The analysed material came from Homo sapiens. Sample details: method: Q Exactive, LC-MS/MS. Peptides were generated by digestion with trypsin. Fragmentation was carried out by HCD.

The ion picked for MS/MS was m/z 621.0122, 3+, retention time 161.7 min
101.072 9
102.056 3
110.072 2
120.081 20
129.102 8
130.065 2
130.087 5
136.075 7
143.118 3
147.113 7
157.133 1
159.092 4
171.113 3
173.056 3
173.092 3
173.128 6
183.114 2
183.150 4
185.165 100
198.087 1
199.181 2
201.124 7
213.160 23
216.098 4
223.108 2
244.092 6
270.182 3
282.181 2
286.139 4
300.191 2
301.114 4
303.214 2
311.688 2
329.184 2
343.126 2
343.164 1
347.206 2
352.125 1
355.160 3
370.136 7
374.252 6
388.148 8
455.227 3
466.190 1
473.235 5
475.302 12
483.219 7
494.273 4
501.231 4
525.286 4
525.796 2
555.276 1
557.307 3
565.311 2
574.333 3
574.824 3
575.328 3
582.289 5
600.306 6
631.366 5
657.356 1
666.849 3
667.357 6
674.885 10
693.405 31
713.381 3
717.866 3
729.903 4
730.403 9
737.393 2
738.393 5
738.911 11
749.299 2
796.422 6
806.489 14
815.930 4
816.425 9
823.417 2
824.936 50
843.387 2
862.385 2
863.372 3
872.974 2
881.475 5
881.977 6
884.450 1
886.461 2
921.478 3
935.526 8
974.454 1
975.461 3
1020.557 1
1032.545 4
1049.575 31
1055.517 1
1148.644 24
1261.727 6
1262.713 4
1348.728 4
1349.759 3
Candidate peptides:
  VIGN[Deamidated]QSLVNELAFTARK | very likely, 95%
Mods: deamidation on N4
Elemental formula: C82H137N23O26
Calculated monoisotopic mass: 1860.0105 Da
Precursor error: +2.3 ppm
Explained intensity: 79%
Backbone bonds with an ion: 16 of 16
Protein match: Delta(3,5)-Delta(2,4)-dienoyl-CoA isomerase, mitochondrial (ECH1, Q13011)
Species: Homo sapiens
Measured neutral mass: 1860.015 Da
Order taken from the database: none
Interpreted peaks: 147.113 y1 | 303.214 y2 | 374.252 y3 | 475.302 y4 | 311.688 y5²⁺ | 693.405 y6 | 347.206 y6²⁺ | 806.489 y7 | 935.526 y8 | 1049.575 y9 | 525.286 y9²⁺ | 1148.644 y10 | 574.824 y10²⁺ | 1261.727 y11 | 631.366 y11²⁺ | 674.885 y12²⁺ | 738.911 y13²⁺ | 796.422 y14²⁺ | 824.936 y15²⁺ | 881.475 y16²⁺ | 213.160 b2 | 270.182 b3 | 713.381 b7 | 129.102 y1-H2O | 130.087 y1-NH3 | 1032.545 y9-NH3 | 729.903 y13-H2O²⁺ | 730.403 y13-NH3²⁺ | 815.930 y15-H2O²⁺ | 816.425 y15-NH3²⁺ | 872.974 y16-NH3²⁺ | 582.289 b6-H2O | 185.165 a2 | 143.118 internal IG-CO | 171.113 internal IG | 173.056 internal GN[Deamidated] | 173.092 internal TA | 173.128 internal SL-CO | 183.114 internal SL-H2O | 198.087 internal QS-H2O | 201.124 internal SL | 216.098 internal QS | 244.092 internal N[Deamidated]Q | 282.181 internal SLV-H2O | 286.139 internal IGN[Deamidated] | 300.191 internal SLV | 301.114 internal GN[Deamidated]Q | 329.184 internal QSL | 343.164 internal VNE | 388.148 internal GN[Deamidated]QS | 101.072 immonium Q | 102.056 immonium E | 120.081 immonium F | 575.328 y10²⁺ isotope | 881.977 y16²⁺ isotope